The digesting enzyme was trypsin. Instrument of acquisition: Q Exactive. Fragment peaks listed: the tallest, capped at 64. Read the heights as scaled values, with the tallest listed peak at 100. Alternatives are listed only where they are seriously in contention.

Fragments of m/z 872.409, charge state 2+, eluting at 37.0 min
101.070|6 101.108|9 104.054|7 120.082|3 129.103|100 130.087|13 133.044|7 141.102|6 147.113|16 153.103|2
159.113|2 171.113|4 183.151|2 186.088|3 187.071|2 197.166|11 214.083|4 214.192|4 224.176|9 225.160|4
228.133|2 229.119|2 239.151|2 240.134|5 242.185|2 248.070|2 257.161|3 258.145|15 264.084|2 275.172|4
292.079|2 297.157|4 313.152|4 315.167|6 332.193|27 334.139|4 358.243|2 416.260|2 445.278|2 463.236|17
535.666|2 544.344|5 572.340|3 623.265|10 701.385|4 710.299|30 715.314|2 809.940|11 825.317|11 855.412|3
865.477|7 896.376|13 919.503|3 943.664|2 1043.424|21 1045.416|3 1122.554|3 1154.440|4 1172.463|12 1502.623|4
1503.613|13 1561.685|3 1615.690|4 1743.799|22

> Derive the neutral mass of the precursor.
With 1.00728 as the proton mass, (m/z − 1.00728) × 2 = 1742.803 Da.

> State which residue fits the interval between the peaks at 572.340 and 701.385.
The gap equals 129.045 and corresponds to glutamate (E), which has a residue mass of 129.043.

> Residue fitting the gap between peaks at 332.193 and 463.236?
The difference is 131.043, which corresponds to methionine (M), residue mass 131.040.

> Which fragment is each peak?
147.113 is y1, 275.172 is y2, 332.193 is y3, 463.236 is y4, 623.265 is y5, 710.299 is y6, 825.317 is y7, 896.376 is y8, 1043.424 is y9, 1172.463 is y10, 1502.623 is y14, 1615.690 is y15, 242.185 is b2, 572.340 is b6, 701.385 is b7, 919.503 is b9, 129.103 is y1-H2O, 130.087 is y1-NH3, 257.161 is y2-H2O, 258.145 is y2-NH3, 315.167 is y3-NH3, 1154.440 is y10-H2O, 224.176 is b2-H2O, 225.160 is b2-NH3, 101.108 is a1, 214.192 is a2, 544.344 is a6, 1743.799 is parent, 171.113 is internal-LG, 186.088 is internal-GQ, 187.071 is internal-AD, 229.119 is internal-VE, 248.070 is internal-SC[Carbamidomethyl], 264.084 is internal-C[Carbamidomethyl]M-CO, 292.079 is internal-C[Carbamidomethyl]M, 334.139 is internal-FAD, 101.070 is immonium Q, 104.054 is immonium M, 120.082 is immonium F, 133.044 is immonium C(cam)

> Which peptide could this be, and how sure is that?
1. KLGSSVEFADSC[Carbamidomethyl]MGQK - 0.99

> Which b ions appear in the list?
b2, b6, b7 and b9.